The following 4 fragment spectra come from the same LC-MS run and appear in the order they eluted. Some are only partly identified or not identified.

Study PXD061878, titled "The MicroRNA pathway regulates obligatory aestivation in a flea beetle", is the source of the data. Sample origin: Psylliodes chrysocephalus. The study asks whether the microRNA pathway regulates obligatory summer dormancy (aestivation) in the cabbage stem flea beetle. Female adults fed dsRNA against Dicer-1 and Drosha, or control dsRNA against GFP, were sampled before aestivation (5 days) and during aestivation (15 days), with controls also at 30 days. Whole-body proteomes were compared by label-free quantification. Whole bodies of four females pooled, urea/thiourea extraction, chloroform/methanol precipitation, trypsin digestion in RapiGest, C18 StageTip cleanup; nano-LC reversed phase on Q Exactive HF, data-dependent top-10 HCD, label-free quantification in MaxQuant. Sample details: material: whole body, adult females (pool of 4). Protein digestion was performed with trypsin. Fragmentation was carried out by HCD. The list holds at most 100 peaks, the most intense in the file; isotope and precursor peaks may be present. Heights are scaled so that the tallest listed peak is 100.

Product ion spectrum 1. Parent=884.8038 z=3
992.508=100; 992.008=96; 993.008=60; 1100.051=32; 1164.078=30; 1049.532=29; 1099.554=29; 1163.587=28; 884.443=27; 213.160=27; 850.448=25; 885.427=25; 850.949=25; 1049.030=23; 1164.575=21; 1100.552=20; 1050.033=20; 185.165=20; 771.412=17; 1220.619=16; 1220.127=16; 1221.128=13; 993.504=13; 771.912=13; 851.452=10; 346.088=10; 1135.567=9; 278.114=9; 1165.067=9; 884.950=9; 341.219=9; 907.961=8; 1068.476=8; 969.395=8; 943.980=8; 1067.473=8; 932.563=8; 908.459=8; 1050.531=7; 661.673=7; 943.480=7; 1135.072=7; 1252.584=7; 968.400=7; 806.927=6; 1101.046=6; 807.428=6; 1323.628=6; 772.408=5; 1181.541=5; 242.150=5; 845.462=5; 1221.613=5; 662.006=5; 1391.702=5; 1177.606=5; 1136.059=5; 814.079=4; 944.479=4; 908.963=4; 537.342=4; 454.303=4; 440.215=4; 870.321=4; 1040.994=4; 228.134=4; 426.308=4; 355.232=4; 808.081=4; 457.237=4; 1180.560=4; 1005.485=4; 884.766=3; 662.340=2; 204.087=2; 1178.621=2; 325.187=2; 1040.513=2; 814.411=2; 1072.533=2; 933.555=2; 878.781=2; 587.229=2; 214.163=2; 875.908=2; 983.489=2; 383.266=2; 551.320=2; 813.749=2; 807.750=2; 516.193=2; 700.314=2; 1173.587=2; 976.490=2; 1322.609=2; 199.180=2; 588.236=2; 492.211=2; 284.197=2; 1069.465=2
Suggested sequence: VLLGATNPADSAPGTIRGDLC[+57.0215]IQVGR isolated at M+1, 0.99
Elemental formula: C112H191N35O37S; Calculated monoisotopic mass: 2650.3861 Da; From protein: Nucleoside diphosphate kinase (PSYICH_LOCUS7384, A0A9P0CVI2); Observed mass: 2651.390 Da (M+1 peak); Order taken from the database: P13-D19, L20-R26
Fragment ions:
845.462	y7
771.412	y14^2
806.927	y15^2
850.448	y16^2
907.961	y17^2
943.480	y18^2
992.008	y19^2
1049.030	y20^2
1099.554	y21^2
1135.072	y22^2
1163.587	y23^2
1220.127	y24^2
813.749	y24^3
851.452	y25^3
213.160	b2
383.266	b4
454.303	b5
983.489	y19-17^2
537.342	b6-18
185.165	a2
426.308	a5
228.134	internal QV
242.150	internal IQ
284.197	internal LLG
341.219	internal IQV
355.232	internal LLGA
214.163	b2 M+1
771.912	y14^2 M+1
772.408	y14^2 M+2
807.428	y15^2 M+1
814.079	y24^3 M+1
814.411	y24^3 M+2
850.949	y16^2 M+1
908.459	y17^2 M+1
908.963	y17^2 M+2
943.980	y18^2 M+1
944.479	y18^2 M+2
992.508	y19^2 M+1
993.008	y19^2 M+2
993.504	y19^2 M+3
1049.532	y20^2 M+1
1050.033	y20^2 M+2
1050.531	y20^2 M+3
1100.051	y21^2 M+1
1100.552	y21^2 M+2
1101.046	y21^2 M+3
1135.567	y22^2 M+1
1220.619	y24^2 M+1
1221.128	y24^2 M+2

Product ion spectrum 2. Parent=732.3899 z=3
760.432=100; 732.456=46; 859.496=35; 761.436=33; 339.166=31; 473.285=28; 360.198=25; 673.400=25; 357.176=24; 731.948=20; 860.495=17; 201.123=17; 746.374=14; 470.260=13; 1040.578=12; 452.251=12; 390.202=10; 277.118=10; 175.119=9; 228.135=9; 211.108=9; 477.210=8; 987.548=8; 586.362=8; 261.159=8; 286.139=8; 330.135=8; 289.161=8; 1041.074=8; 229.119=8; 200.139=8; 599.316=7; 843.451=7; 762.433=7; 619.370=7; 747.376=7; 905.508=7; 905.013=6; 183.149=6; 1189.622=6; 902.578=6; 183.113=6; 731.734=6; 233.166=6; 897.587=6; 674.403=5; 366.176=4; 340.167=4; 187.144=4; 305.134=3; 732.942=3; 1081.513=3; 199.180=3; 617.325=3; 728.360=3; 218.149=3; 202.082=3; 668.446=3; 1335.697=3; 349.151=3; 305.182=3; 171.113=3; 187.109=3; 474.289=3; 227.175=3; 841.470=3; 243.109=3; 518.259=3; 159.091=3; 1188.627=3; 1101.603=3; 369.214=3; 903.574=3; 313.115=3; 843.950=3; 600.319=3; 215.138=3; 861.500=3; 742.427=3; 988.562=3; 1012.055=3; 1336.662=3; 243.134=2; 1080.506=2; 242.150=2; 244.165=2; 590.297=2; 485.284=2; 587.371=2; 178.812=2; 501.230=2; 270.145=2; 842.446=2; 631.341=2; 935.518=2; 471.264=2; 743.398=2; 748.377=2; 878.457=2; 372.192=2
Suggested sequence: EVQLFEIFSNQVSSIIANR isolated at M+1, 0.99
Elemental formula: C98H156N26O31; Calculated monoisotopic mass: 2193.1430 Da; From protein: Vacuolar protein sorting-associated protein 35 (PSYICH_LOCUS8854, A0A9P0GF31); Observed mass: 2194.148 Da (M+1 peak); Order taken from the database: E1-V2
Fragment ions:
175.119	y1
289.161	y2
360.198	y3
473.285	y4
586.362	y5
673.400	y6
760.432	y7
859.496	y8
987.548	y9
1101.603	y10
1188.627	y11
1335.697	y12
229.119	b2
357.176	b3
470.260	b4
617.325	b5
746.374	b6
742.427	y7-18
743.398	y7-17
485.284	y9-18^2
211.108	b2-18
339.166	b3-18
452.251	b4-18
599.316	b5-18
728.360	b6-18
201.123	a2
187.109	internal VS
199.180	internal II-28
200.139	internal VQ-28
202.082	internal SN
215.138	internal EI-28
227.175	internal II
228.135	internal VQ
233.166	internal LF-28
242.150	internal QL
243.109	internal NQ
243.134	internal EI
261.159	internal LF
277.118	internal FE
349.151	internal FSN
372.192	internal LFE-18
390.202	internal LFE
477.210	internal FSNQ
518.259	internal QLFE
340.167	b3-18 M+1
471.264	b4 M+1
474.289	y4 M+1
600.319	b5-18 M+1
674.403	y6 M+1
747.376	b6 M+1
748.377	b6 M+2
761.436	y7 M+1
860.495	y8 M+1
861.500	y8 M+2
1189.622	y11 M+1

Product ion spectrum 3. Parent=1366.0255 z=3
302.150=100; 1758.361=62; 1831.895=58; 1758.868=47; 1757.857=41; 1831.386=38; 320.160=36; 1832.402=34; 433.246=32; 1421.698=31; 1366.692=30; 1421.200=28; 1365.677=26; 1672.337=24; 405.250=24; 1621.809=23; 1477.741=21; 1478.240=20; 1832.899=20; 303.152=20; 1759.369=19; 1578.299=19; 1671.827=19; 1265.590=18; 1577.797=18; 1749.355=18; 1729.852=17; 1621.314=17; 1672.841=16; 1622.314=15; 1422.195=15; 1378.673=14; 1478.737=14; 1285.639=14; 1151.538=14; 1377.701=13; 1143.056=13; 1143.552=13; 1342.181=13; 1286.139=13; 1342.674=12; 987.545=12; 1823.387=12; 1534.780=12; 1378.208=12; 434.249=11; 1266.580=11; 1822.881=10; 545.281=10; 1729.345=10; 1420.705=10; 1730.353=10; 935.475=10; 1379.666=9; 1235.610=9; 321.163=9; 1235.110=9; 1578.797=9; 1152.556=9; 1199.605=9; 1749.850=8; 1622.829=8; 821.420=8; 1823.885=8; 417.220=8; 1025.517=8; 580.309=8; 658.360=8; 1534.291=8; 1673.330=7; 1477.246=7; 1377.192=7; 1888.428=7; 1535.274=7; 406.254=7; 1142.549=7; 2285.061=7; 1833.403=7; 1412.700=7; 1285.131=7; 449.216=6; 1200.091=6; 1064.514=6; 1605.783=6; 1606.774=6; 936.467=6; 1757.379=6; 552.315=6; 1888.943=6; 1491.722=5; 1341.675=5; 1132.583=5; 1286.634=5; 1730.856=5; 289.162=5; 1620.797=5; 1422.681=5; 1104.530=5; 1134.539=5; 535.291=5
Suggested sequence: ATFIFGDTSSLLSALTALGTNKDYN[+0.9840]LLNSENYLQQNR isolated at M+2, 0.70; else ATFIFGDTSSLLSALTALGTN[+0.9840]KDYNLLNSENYLQQNR isolated at M+2, 0.20
From protein: Multiple inositol polyphosphate phosphatase 1 (PSYICH_LOCUS9251, A0A9P0CY99); Observed mass: 4095.055 Da (M+2 peak)
Fragment ions, taking the likeliest candidate:
289.162	y2
417.220	y3
545.281	y4
658.360	y5
821.420	y6
935.475	y7
1064.514	y8
1151.538	y9
1265.590	y10
1378.673	y11
2285.061	y19
1143.056	y19^2
1199.605	y20^2
1235.110	y21^2
1285.639	y22^2
1342.181	y23^2
1377.701	y24^2
1421.200	y25^2
1477.741	y26^2
1534.291	y27^2
1577.797	y28^2
1621.314	y29^2
1671.827	y30^2
1729.345	y31^2
1757.857	y32^2
1831.386	y33^2
1341.675	y36^3
320.160	b3
433.246	b4
580.309	b5
1134.539	y9-17
1412.700	y25-17^2
1749.355	y32-17^2
302.150	b3-18
405.250	a4
552.315	a5
303.152	b3-18 M+1
321.163	b3 M+1
406.254	a4 M+1
434.249	b4 M+1
1143.552	y19^2 M+1
1235.610	y21^2 M+1
1286.139	y22^2 M+1
1286.634	y22^2 M+2
1342.674	y23^2 M+1
1378.208	y24^2 M+1
1379.666	y11 M+1
1421.698	y25^2 M+1
1422.195	y25^2 M+2
1478.240	y26^2 M+1
1478.737	y26^2 M+2
1534.780	y27^2 M+1
1535.274	y27^2 M+2
1578.299	y28^2 M+1
1578.797	y28^2 M+2
1621.809	y29^2 M+1
1622.314	y29^2 M+2
1622.829	y29^2 M+3
1672.337	y30^2 M+1
1672.841	y30^2 M+2
1673.330	y30^2 M+3
1729.852	y31^2 M+1
1730.353	y31^2 M+2
1730.856	y31^2 M+3
1749.850	y32-17^2 M+1
1758.361	y32^2 M+1
1758.868	y32^2 M+2
1759.369	y32^2 M+3
1831.895	y33^2 M+1
1832.402	y33^2 M+2
1832.899	y33^2 M+3

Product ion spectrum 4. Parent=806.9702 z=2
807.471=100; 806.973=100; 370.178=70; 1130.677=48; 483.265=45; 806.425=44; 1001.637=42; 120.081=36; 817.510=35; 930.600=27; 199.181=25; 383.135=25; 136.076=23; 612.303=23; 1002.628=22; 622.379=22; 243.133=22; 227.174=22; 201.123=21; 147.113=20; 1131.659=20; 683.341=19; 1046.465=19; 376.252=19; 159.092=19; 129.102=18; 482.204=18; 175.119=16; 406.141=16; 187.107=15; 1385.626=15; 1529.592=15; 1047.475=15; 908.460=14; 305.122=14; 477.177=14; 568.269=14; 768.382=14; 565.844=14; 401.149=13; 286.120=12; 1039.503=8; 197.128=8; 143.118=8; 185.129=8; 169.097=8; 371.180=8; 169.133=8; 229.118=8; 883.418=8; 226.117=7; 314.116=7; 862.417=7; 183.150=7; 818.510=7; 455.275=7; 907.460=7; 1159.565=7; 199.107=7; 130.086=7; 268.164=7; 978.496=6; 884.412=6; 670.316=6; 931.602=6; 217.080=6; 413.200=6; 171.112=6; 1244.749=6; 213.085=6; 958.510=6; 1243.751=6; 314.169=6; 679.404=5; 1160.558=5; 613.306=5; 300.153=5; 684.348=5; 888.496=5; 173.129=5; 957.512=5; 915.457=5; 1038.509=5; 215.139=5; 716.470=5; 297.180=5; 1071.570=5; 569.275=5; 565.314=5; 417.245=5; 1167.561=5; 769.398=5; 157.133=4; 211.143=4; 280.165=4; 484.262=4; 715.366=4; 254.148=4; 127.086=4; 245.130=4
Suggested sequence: C[+39.9949]ILLEAITQLVTKK, 0.70
Observed mass: 1611.926 Da
Fragment ions:
147.113	y1
376.252	y3
716.470	y6
817.510	y7
930.600	y8
1001.637	y9
1130.677	y10
565.844	y10^2
1243.751	y11
622.379	y11^2
370.178	b3
483.265	b4
612.303	b5
683.341	b6
129.102	y1-18
130.086	y1-17
806.973	prec^2
314.169	internal LEA
371.180	b3 M+1
613.306	b5 M+1
684.348	b6 M+1
807.471	prec^2 M+1
818.510	y7 M+1
931.602	y8 M+1
1244.749	y11 M+1